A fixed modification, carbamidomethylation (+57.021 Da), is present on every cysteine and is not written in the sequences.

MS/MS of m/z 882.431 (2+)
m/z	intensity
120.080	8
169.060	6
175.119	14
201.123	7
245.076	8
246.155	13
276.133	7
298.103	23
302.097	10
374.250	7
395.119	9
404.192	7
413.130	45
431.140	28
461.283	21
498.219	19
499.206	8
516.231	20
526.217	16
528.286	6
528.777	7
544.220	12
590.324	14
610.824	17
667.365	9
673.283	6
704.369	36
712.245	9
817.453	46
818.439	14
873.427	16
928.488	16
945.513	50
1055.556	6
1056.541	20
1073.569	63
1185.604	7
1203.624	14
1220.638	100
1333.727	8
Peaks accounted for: y1 +R = 175.12 | y2 +A = 246.16 | y3 +K = 374.25 | y4 +S = 461.28 | y5 +E = 590.32 | y6 +N = 704.37 | y7 +L = 817.45 | y8 +Q = 945.51 | y9 +Q = 1073.57 | y10 +F = 1220.64 | y10^2 = 610.82 | y11 +I = 1333.73 | y11^2 = 667.37 | b4 = 431.14 | b5 +I = 544.22 | y8-NH3 = 928.49 | y9-H2O = 1055.56 | y9-NH3 = 1056.54 | y9-H2O^2 = 528.29 | y9-NH3^2 = 528.78 | b2-H2O = 169.06 | b3-H2O = 298.10 | b4-H2O = 413.13 | b5-H2O = 526.22 | b6-H2O = 673.28 | a5 = 516.23 | precursor-H2O^2 = 873.43 | int ED = 245.08 | int FQ = 276.13 | int GED = 302.10 | int FQQ = 404.19 | imm(F) = 120.08
First choice: EGEDIFQQLNESKAR [secure]
Mods: none
Chemical formula: C74H118N22O28
Bonds covered: 11 of 14
Neutral mass: 1762.847 Da
Stretches of unproven order: E1-D4

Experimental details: Recorded for this sample: run type: standard. Tandem mass spectra were obtained by HCD. These are synthetic peptides, not a digest.